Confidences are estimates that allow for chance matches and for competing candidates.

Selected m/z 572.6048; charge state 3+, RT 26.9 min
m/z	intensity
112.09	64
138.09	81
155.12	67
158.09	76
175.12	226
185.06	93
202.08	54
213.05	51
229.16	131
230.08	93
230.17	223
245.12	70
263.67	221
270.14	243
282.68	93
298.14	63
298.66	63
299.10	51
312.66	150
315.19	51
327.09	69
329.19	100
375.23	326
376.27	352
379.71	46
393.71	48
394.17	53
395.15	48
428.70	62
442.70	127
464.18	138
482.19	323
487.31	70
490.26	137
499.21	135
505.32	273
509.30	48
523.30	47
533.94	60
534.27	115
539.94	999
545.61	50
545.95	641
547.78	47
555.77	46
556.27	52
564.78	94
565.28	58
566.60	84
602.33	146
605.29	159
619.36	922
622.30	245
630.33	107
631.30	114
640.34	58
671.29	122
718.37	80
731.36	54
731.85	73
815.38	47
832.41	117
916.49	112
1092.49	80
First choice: [TMT6plex]-ARS[Phospho]MENLDDISR
How sure: 0.99
Modifications: a TMT 6/10/11-plex tag on the N-terminus and phosphorylation on S3 | Chemical formula: C63[13C]4H116N20[15N]O27PS | Calculated monoisotopic mass: 1714.7912 Da | Explained intensity: 43% | Protein: Lipolysis-stimulated lipoprotein receptor (lsr, A0A0R4IPT5) | Residues: 419-430 | Protein's organism: Danio rerio | Observed mass: 1714.793 Da | Order taken from the database: A1-R2, M4-E5, I10-S11
Peak identities: 539.94 -> parent-H3PO4³⁺ | 375.23 -> y3 | 622.30 -> b9-H3PO4²⁺ | 175.12 -> y1 | 230.17 -> tag ion | 263.67 -> b3-H3PO4²⁺ | 605.29 -> y5 | 312.66 -> b3²⁺ | 490.26 -> y4 | 229.16 -> b2²⁺ | 442.70 -> b5²⁺ | 671.29 -> b9²⁺ | 832.41 -> y7 | 329.19 -> b4-H3PO4²⁺ | 564.78 -> b8-H3PO4²⁺ | 566.60 -> parent-H2O³⁺ | 718.37 -> y6 | 1092.49 -> y9 | 158.09 -> y1-NH3 | 245.12 -> y2-NH3 | 112.09 -> imm(R-NH3) | 556.27 -> b7²⁺ | 393.71 -> b5-H3PO4²⁺ | 815.38 -> y7-NH3

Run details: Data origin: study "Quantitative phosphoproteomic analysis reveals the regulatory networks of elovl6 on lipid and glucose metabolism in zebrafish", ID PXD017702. The sample was prepared from Danio rerio. Recorded for this sample: material: liver; extract: IMAC phosphopeptide enrichment; tmt mix: wild type and elovl6 knockout livers. Digested with trypsin. The peptide ions were fragmented by HCD; the mass spectrometer was Q Exactive Plus.